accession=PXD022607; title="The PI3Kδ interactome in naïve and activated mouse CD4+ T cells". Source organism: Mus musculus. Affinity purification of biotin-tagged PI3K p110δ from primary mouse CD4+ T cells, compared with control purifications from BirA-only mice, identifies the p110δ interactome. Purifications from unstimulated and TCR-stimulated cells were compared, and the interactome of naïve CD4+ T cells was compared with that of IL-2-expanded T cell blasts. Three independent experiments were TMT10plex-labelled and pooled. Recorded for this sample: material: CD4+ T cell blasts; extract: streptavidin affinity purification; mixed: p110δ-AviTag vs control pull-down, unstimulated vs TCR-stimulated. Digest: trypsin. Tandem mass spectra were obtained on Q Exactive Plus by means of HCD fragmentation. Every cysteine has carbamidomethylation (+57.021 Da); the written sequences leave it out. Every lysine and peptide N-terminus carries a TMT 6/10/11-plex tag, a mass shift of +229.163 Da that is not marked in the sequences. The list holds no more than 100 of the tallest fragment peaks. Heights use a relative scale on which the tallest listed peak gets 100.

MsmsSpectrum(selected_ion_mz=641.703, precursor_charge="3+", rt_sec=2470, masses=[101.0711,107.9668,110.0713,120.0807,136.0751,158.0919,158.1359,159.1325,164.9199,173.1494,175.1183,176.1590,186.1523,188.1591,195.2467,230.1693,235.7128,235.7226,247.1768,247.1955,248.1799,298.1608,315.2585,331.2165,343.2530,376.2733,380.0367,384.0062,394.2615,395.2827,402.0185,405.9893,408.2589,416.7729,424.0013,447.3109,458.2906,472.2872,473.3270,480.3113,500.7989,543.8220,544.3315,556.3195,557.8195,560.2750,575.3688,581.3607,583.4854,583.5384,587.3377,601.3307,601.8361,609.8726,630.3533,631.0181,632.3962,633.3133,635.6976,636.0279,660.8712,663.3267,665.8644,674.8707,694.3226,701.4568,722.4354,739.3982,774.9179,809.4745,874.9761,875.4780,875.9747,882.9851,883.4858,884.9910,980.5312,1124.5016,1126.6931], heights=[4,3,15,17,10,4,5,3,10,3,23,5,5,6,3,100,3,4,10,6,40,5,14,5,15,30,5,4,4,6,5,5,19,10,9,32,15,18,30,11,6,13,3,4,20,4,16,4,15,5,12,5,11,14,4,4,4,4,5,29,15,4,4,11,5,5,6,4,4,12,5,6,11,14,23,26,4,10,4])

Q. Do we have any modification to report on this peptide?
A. No.

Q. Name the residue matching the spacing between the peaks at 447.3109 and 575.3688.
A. The spacing of 128.0579 matches glutamine (Q), whose residue mass is 128.0586.

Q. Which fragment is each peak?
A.
y1	376.2733
y2	447.3109
y3	575.3688
y4	722.4354
y5	809.4745
y7	980.5312
b3++	408.2589
b4++	472.2872
b5++	500.7989
b6++	557.8195
b7++	601.3307
b8++	674.8707
b8-H2O++	665.8644
prec-H2O+++	635.6976
prec-NH3+++	636.0279
imm(Q)	101.0711
imm(F)	120.0807
cleaved tag	230.1693

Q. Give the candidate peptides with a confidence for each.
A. KNNQGNSFQAK - 99%

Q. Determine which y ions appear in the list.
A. y1, y2, y3, y4, y5 and y7.

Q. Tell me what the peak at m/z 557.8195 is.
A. The ion b6++ gives the peak at m/z 557.8195; it corresponds to the first 6 residues (KNNQGN), charge 2+.

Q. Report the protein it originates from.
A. PHD finger protein 20-like protein 1 (Phf20l1, Q8CCJ9), residues 264 to 274.